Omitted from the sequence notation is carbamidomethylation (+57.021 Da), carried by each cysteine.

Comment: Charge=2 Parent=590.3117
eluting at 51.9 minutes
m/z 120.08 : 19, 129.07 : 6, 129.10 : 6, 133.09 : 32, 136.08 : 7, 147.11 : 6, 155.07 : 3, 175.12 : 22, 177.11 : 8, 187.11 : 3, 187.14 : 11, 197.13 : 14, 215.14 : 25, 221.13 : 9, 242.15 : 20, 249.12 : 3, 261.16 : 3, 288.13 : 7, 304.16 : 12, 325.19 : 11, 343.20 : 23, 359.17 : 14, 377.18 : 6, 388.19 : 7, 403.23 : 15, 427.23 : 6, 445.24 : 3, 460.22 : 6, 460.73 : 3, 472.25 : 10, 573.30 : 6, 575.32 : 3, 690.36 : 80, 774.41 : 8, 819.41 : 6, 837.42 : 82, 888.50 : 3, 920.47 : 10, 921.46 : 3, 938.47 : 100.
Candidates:
1. GAITFTWVER, 99%
PTMs: none; Molecular formula: C55H82N14O15; Theoretical neutral mass: 1178.6084 Da; Mass error: +0.4 ppm; Share of listed intensity explained: 80%; Bond coverage: 7 of 9; Protein: Signal transducer and activator of transcription 1-alpha/beta (STAT1, P42224); Protein's organism: Homo sapiens; Neutral mass: 1178.609 Da; Residues whose order the peaks leave open: G1-A2, T6-W7
Peak identities:
imm. F	120.08
b2	129.07
y1	175.12
internal IT-CO	187.14
internal IT-H2O	197.13
internal IT	215.14
internal TF-CO	221.13
b3	242.15
internal TF	249.12
internal TW	288.13
y2	304.16
b4-H2O	325.19
b4	343.20
y3	403.23
y7-H2O^2+	460.73
b5-H2O	472.25
b6-H2O	573.30
y5	690.36
y6-H2O	819.41
y6	837.42
y7-H2O	920.47
y7	938.47

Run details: The sample originates from Homo sapiens. Precursors were fragmented using HCD.